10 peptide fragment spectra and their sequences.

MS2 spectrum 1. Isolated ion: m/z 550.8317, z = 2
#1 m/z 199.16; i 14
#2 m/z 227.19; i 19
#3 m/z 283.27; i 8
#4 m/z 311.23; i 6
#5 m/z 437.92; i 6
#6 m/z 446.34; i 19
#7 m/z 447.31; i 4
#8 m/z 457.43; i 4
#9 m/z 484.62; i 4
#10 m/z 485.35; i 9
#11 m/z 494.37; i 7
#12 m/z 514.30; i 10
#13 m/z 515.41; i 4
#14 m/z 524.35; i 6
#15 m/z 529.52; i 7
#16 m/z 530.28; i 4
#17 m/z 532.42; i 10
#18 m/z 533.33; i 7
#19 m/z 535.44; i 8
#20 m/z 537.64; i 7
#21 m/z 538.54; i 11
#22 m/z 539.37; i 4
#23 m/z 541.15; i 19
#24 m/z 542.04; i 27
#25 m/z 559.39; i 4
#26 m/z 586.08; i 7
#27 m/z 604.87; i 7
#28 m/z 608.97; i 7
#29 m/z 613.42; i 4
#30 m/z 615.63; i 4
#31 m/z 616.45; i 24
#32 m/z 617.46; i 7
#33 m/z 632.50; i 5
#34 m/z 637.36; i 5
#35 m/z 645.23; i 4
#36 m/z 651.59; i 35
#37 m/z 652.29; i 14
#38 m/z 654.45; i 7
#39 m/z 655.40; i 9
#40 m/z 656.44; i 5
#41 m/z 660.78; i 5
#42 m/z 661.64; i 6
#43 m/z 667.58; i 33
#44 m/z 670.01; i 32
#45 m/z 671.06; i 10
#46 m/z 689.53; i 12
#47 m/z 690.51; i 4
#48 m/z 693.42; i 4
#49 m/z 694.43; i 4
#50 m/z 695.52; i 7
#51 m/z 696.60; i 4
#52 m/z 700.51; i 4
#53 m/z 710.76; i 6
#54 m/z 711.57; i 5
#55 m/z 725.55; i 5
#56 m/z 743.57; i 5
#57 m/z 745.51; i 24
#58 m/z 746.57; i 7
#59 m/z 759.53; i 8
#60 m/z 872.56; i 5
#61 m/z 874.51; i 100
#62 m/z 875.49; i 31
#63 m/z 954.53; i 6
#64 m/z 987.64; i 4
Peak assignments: 874.51 = y(8), 875.49 = y(8) 13C, 542.04 = precursor-H2O++, 745.51 = y(7), 616.45 = y(6), 227.19 = b(2), 446.34 = y(4), 199.16 = a(2), 514.30 = a(5), 655.40 = b(6), 485.35 = b(4), 494.37 = y(9)++, 746.57 = y(7) 13C, 617.46 = y(6) 13C, 954.53 = b(9), 524.35 = b(5)-H2O, 656.44 = b(6) 13C, 637.36 = b(6)-H2O, 987.64 = y(9), 447.31 = y(4) 13C, 559.39 = y(5)
Assignment: LLEEGISIVK 99%

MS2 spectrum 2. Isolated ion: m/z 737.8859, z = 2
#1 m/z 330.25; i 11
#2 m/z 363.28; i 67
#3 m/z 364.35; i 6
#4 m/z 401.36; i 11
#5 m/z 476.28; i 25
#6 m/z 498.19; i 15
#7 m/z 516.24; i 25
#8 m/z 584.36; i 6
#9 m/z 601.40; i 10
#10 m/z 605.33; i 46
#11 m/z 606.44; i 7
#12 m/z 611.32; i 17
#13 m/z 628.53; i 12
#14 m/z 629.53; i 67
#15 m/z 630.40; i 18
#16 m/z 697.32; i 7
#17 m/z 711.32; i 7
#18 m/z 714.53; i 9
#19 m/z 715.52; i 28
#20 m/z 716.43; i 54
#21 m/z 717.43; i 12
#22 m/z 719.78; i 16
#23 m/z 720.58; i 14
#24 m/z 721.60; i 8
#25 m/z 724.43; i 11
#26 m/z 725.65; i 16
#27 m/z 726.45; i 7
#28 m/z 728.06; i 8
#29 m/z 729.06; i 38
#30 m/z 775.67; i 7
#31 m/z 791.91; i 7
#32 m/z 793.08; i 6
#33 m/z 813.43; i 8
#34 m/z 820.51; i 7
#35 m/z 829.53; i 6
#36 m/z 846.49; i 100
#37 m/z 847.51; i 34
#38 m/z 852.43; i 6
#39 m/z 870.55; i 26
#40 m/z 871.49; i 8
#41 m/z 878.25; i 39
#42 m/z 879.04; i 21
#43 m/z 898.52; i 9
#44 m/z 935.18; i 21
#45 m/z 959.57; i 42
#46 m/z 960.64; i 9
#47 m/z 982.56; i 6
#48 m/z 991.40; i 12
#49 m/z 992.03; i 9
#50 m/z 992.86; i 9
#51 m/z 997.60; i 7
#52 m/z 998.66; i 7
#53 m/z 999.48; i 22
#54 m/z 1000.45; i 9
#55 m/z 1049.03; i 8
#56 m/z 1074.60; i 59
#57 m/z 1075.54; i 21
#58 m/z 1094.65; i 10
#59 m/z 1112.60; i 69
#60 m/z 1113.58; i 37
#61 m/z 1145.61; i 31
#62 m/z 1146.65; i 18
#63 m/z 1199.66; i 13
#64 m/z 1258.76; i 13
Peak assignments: 846.49 = y(7), 1112.60 = b(10), 363.28 = y(3), 1074.60 = y(9), 605.33 = y(5), 959.57 = y(8), 729.06 = precursor-H2O++, 1113.58 = b(10) 13C, 847.51 = y(7) 13C, 1145.61 = y(10), 870.55 = b(8), 476.28 = y(4), 516.24 = b(5), 999.48 = b(9), 1075.54 = y(9) 13C, 1146.65 = y(10) 13C, 611.32 = b(6)-H2O, 498.19 = b(5)-H2O, 1199.66 = b(11), 1258.76 = y(11), 401.36 = b(4), 330.25 = b(3), 724.43 = b(7)-H2O, 1094.65 = b(10)-H2O, 960.64 = y(8) 13C, 1000.45 = b(9) 13C, 871.49 = b(8) 13C, 606.44 = y(5) 13C, 829.53 = y(7)-NH3, 982.56 = b(9)-NH3, 364.35 = y(3) 13C, 852.43 = b(8)-H2O
Assignment: TDLADILQEISEK 99%

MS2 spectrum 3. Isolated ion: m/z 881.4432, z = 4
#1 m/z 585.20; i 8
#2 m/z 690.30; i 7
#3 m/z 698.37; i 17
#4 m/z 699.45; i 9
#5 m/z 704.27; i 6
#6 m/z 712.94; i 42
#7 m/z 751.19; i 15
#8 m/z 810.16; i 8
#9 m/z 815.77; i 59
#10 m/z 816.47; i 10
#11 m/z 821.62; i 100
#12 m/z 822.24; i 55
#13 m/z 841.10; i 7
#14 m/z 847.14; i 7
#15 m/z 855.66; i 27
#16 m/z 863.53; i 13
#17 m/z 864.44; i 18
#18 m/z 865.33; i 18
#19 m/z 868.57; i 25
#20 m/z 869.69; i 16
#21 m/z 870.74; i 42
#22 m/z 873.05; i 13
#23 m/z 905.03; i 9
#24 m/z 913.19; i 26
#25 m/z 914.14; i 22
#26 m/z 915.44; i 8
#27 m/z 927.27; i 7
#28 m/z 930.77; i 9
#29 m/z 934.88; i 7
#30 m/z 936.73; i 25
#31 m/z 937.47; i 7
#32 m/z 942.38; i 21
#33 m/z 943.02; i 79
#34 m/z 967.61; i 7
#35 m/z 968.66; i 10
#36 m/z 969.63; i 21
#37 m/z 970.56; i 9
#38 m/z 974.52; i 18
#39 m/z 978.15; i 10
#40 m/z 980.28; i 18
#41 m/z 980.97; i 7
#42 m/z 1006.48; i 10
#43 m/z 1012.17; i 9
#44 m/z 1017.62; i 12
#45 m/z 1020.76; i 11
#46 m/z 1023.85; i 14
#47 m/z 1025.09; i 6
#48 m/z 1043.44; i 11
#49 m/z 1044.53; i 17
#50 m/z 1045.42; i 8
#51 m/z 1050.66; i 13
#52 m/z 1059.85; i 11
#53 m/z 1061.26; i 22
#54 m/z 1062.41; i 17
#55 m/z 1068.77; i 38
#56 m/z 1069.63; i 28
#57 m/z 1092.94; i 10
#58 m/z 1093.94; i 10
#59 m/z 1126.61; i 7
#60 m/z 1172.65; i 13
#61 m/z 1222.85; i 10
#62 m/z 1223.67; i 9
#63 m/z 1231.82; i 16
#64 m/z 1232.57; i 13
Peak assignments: 821.62 = y(23)+++, 870.74 = y(24)+++, 712.94 = y(20)+++, 1068.77 = y(20)++, 855.66 = y(16)++, 913.19 = y(17)++, 1061.26 = b(9), 969.63 = y(18)++, 698.37 = y(6) or b(6), 1062.41 = b(9) 13C, 1231.82 = y(23)++, 1043.44 = b(9)-H2O, 585.20 = b(5), 915.44 = y(8)
Assignment: INEVELDTFPDNPTIDPVTGDVLLGC(cam)HPIGFK 90%

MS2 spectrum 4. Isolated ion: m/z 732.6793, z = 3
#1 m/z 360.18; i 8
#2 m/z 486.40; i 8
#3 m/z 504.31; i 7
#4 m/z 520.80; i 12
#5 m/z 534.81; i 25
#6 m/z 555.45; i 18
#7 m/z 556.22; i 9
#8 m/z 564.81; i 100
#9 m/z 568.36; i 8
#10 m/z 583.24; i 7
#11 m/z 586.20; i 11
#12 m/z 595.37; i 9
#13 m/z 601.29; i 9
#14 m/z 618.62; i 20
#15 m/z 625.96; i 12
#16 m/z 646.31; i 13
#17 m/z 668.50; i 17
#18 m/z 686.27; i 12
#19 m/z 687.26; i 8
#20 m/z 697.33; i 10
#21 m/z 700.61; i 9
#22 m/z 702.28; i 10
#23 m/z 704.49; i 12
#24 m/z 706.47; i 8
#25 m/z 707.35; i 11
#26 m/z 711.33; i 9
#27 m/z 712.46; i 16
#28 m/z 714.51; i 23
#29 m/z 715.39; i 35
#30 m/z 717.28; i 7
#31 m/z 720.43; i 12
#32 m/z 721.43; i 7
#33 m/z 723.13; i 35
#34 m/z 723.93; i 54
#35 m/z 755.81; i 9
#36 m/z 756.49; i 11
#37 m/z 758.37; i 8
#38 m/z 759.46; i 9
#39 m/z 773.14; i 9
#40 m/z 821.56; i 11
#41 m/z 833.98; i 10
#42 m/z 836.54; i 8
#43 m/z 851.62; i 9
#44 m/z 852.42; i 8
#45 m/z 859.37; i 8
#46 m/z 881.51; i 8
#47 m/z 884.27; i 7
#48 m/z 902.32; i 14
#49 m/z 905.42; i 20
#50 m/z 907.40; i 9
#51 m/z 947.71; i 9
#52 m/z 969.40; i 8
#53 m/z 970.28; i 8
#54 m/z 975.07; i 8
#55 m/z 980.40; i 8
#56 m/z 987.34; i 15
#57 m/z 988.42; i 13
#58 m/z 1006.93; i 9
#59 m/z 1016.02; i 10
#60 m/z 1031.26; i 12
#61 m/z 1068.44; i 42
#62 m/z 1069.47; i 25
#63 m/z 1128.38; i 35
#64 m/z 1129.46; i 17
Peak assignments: 564.81 = y(10)++, 1068.44 = b(9), 1128.38 = y(10), 1069.47 = b(9) 13C, 534.81 = b(9)++, 905.42 = b(8), 1129.46 = y(10) 13C, 712.46 = b(12)++, 902.32 = y(8), 646.31 = y(11)++, 686.27 = y(6), 821.56 = b(14)++, 755.81 = b(13)++, 773.14 = y(7), 975.07 = b(17)++, 583.24 = b(10)++, 884.27 = y(8)-H2O
Assignment: VVHIQVDNYPEESMSYGTK 90%

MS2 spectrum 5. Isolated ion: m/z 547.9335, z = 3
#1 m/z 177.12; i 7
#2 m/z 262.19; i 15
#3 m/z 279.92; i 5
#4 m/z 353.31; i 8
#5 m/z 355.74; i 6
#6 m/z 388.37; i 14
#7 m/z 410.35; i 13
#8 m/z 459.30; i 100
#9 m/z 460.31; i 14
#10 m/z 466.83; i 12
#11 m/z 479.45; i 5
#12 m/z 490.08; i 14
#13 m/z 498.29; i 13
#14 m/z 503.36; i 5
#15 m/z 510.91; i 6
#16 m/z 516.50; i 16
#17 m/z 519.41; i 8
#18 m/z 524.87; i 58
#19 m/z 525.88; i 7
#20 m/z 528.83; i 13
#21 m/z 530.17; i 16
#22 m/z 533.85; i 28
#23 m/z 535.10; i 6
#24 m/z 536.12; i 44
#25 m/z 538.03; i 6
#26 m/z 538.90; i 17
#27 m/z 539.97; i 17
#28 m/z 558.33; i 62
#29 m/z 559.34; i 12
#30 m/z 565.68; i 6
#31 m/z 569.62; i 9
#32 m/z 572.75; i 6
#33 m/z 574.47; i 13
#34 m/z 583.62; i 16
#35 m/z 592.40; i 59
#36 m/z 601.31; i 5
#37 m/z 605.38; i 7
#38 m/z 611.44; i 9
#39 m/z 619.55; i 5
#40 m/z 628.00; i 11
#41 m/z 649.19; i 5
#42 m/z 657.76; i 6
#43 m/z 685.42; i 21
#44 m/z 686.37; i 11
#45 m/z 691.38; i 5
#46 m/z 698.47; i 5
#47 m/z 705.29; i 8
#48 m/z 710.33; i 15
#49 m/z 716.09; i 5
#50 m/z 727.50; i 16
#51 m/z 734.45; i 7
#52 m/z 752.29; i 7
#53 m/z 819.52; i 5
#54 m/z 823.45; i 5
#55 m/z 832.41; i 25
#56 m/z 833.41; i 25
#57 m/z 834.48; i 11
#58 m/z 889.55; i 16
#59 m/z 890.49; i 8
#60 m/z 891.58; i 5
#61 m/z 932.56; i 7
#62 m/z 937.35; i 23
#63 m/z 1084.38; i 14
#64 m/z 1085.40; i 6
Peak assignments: 459.30 = y(4), 558.33 = y(5), 592.40 = b(11)++, 533.85 = b(10)-H2O++, 937.35 = b(9), 727.50 = y(13)++, 262.19 = a(3), 460.31 = y(4) 13C, 1084.38 = b(10), 388.37 = y(3), 490.08 = b(5), 410.35 = y(7)++, 559.34 = y(5) 13C, 628.00 = b(12)++, 705.29 = y(6), 353.31 = y(6)++, 519.41 = y(9)++, 752.29 = b(7), 605.38 = b(6), 1085.40 = b(10) 13C, 819.52 = y(7), 823.45 = b(8)
Assignment: TSTAEDFANFVANVR 99%

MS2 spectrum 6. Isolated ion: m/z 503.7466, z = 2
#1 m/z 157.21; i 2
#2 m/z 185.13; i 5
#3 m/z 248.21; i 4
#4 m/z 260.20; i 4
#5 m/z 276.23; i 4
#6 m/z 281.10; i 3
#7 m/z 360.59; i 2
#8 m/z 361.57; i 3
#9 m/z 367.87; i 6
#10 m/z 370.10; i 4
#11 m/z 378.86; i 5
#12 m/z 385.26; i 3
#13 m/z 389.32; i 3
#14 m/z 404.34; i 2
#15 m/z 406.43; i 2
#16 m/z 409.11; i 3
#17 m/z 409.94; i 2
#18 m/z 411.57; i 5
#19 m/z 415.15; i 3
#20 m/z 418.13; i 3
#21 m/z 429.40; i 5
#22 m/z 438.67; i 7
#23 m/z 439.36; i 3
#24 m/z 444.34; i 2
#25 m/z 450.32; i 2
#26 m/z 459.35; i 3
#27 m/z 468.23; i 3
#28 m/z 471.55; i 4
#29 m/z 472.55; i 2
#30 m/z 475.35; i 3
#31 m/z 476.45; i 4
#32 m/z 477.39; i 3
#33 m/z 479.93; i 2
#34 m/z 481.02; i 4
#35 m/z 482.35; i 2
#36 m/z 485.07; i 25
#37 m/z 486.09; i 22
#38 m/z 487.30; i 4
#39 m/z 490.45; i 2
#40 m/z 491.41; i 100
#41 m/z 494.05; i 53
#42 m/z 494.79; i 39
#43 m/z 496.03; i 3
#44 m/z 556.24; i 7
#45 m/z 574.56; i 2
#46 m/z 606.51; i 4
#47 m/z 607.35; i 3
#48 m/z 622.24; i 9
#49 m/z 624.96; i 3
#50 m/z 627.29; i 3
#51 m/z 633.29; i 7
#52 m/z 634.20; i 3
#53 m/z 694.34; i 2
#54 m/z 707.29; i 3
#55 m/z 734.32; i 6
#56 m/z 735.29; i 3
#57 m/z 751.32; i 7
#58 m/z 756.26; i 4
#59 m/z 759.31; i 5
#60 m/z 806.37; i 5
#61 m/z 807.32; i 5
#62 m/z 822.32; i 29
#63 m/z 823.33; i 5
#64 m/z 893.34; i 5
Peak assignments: 491.41 = y(4), 494.79 = precursor-H2O++, 822.32 = y(7), 622.24 = y(5), 751.32 = y(6), 734.32 = y(6)-NH3, 185.13 = b(2), 759.31 = b(7), 823.33 = y(7) 13C, 893.34 = y(8), 248.21 = y(2), 385.26 = b(4), 627.29 = b(6)-NH3, 735.29 = y(6)-NH3 13C, 157.21 = a(2)
Assignment: LAAEMQDTK 99%

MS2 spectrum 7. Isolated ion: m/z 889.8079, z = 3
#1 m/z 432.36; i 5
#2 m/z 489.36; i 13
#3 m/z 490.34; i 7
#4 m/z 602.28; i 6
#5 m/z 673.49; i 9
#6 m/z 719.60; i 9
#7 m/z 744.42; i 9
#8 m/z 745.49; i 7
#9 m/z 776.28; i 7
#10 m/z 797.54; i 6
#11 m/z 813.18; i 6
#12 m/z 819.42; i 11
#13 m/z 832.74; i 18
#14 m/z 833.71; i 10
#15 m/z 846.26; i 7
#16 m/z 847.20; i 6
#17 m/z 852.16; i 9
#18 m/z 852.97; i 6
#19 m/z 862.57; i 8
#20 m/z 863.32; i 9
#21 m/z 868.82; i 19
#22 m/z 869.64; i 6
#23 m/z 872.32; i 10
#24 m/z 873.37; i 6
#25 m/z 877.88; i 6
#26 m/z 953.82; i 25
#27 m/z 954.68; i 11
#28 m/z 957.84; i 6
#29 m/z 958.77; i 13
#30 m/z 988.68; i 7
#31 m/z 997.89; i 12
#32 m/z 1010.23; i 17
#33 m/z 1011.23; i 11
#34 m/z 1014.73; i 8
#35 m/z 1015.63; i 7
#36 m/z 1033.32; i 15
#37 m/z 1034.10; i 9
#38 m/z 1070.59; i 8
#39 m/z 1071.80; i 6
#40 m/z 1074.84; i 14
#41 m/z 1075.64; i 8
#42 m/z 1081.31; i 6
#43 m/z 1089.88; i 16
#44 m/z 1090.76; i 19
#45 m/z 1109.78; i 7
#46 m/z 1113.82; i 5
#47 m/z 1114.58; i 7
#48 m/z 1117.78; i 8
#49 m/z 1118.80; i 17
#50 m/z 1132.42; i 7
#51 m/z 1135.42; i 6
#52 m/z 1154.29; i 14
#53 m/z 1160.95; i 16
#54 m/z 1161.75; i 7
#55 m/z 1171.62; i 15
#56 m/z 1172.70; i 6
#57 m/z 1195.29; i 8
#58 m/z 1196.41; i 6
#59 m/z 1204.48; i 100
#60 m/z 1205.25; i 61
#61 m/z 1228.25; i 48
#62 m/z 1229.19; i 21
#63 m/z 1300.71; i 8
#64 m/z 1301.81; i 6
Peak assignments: 1204.48 = y(22)++ or b(22)++, 953.82 = y(17)++, 832.74 = y(15)++, 1010.23 = y(18)++, 1160.95 = y(21)++, 1074.84 = y(19)++ or y(10), 863.32 = a(8), 719.60 = y(13)++, 852.16 = y(23)+++, 744.42 = b(7)-H2O, 1300.71 = y(12), 1132.42 = y(20)++, 776.28 = y(14)++, 1301.81 = y(12) 13C
Assignment: LM(ox)SGDELEILIHPEGVLPVMAFLK 90%

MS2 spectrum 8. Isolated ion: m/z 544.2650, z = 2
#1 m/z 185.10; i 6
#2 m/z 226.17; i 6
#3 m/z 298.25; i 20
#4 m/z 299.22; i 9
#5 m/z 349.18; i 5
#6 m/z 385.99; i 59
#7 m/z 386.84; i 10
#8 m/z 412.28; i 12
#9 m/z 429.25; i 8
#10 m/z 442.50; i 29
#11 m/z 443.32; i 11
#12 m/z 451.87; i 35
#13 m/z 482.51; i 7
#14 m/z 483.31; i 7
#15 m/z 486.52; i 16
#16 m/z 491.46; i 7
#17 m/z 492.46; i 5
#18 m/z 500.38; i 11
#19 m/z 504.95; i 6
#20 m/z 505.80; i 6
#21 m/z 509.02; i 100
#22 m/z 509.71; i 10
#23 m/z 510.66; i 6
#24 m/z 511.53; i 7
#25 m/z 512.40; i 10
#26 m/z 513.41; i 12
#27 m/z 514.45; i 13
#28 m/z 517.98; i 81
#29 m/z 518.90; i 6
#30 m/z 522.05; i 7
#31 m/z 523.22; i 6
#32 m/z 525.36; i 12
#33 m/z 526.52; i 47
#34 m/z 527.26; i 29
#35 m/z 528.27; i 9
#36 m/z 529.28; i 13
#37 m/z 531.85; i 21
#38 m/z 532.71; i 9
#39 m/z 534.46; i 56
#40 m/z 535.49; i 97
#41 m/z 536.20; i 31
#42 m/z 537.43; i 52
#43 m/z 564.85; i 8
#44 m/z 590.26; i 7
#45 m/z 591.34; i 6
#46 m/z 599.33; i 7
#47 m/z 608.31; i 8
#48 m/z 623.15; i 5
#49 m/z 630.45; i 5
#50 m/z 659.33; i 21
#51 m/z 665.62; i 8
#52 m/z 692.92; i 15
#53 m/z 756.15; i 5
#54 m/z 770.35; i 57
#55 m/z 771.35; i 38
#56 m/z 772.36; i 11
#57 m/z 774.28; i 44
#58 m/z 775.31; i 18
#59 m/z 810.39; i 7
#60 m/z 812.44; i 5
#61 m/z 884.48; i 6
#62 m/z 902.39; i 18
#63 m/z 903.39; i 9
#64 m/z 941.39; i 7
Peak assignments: 509.02 = y(8)++, 535.49 = precursor-H2O++, 774.28 = y(6), 451.87 = y(7)++, 536.20 = precursor-NH3++, 659.33 = y(5), 902.39 = y(7), 775.31 = y(6) 13C, 412.28 = b(4)-NH3, 512.40 = y(4), 903.39 = y(7) 13C, 429.25 = b(4), 810.39 = b(7), 941.39 = b(8), 884.48 = y(7)-H2O, 349.18 = y(3), 756.15 = y(6)-H2O
Assignment: ANKDFYAMK 99%

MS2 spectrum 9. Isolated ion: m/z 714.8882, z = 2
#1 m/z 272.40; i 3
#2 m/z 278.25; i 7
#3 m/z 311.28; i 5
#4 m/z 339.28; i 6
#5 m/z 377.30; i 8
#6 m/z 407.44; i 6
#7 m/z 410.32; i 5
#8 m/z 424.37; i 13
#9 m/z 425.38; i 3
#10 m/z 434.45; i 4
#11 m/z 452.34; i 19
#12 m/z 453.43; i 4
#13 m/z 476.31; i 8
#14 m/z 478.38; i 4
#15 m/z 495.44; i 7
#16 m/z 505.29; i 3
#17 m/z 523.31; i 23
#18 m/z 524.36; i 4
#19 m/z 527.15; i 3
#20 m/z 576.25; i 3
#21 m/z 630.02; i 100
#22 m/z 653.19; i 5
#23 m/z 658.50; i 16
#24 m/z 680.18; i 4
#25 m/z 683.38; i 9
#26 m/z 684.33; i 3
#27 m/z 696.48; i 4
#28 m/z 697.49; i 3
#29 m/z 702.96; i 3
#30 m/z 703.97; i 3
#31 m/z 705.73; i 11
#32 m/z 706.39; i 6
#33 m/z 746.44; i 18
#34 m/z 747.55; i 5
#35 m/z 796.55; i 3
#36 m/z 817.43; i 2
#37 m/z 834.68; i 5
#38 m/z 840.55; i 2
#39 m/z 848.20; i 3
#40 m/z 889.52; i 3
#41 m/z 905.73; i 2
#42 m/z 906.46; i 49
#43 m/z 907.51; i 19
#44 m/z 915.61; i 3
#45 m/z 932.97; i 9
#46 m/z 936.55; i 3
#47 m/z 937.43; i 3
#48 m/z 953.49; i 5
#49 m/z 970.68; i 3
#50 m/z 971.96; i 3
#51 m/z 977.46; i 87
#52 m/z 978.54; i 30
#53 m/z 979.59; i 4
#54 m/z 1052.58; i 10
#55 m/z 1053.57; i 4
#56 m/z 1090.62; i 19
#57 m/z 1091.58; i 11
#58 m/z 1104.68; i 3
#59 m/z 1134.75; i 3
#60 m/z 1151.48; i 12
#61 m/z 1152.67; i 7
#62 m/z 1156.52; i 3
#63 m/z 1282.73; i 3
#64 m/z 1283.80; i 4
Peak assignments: 630.02 = y(12)++, 977.46 = y(9), 906.46 = y(8), 978.54 = y(9) 13C, 523.31 = b(6), 1090.62 = y(10), 452.34 = b(5), 907.51 = y(8) 13C, 746.44 = y(7), 658.50 = y(13)++, 424.37 = a(5), 1091.58 = y(10) 13C, 705.73 = precursor-H2O++, 1052.58 = b(11), 683.38 = b(7), 377.30 = y(3), 476.31 = y(4), 495.44 = a(6), 278.25 = y(2), 339.28 = b(4), 311.28 = a(4), 747.55 = y(7) 13C, 953.49 = b(10), 1053.57 = b(11) 13C, 524.36 = b(6) 13C, 453.43 = b(5) 13C, 936.55 = b(10)-NH3, 505.29 = b(6)-H2O, 1282.73 = b(13), 889.52 = y(8)-NH3, 684.33 = b(7) 13C
Assignment: LGPALAC(cam)GNVVVMK 99%

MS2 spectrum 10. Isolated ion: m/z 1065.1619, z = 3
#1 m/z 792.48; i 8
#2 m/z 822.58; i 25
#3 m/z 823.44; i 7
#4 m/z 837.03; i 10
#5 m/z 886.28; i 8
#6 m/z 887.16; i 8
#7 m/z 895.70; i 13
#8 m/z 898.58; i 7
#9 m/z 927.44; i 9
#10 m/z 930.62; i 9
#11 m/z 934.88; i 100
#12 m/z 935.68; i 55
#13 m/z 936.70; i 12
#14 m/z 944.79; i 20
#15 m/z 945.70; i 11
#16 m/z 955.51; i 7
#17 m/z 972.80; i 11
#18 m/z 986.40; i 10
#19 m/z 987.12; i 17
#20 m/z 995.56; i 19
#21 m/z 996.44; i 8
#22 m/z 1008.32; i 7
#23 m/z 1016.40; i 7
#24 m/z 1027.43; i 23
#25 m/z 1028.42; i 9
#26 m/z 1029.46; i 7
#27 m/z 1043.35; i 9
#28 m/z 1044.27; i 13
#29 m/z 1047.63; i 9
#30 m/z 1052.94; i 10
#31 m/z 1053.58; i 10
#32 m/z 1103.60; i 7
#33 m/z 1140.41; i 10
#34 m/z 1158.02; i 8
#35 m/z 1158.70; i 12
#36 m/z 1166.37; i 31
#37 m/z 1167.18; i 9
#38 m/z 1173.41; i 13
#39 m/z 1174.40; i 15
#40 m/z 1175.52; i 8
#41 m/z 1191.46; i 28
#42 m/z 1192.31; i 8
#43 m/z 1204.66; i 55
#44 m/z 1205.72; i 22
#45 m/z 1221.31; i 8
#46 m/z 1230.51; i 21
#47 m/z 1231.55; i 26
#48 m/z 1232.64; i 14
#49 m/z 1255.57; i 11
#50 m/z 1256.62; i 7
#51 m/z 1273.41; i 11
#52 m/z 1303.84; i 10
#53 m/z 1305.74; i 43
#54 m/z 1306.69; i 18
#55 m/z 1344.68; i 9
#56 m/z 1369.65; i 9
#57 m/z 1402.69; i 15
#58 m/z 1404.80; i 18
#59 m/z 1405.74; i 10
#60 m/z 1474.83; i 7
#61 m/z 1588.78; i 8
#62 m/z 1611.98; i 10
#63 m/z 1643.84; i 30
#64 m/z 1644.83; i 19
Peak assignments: 1204.66 = y(11), 1305.74 = y(12), 1205.72 = y(11) 13C, 995.56 = b(8) or b(17)++, 1404.80 = y(13), 1306.69 = y(12) 13C, 1044.27 = b(18)++, 1273.41 = b(10), 1255.57 = b(10)-H2O, 1405.74 = y(13) 13C, 837.03 = b(14)-H2O++, 1369.65 = b(11)-H2O, 1158.02 = y(21)++, 792.48 = y(7)
Assignment: EIKEYC(cam)GDDYNTAMVVTPDSLITC(cam)GTLK 90%

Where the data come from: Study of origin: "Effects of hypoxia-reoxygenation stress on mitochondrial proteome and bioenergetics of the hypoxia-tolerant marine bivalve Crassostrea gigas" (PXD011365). Sampled organism(s): Magallana gigas. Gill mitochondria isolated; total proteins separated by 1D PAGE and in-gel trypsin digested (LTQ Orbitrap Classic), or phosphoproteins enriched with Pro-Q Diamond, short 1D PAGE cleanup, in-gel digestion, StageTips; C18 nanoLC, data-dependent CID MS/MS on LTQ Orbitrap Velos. The digest was prepared with trypsin. Expect fragment mass errors of up to 0.5 m/z.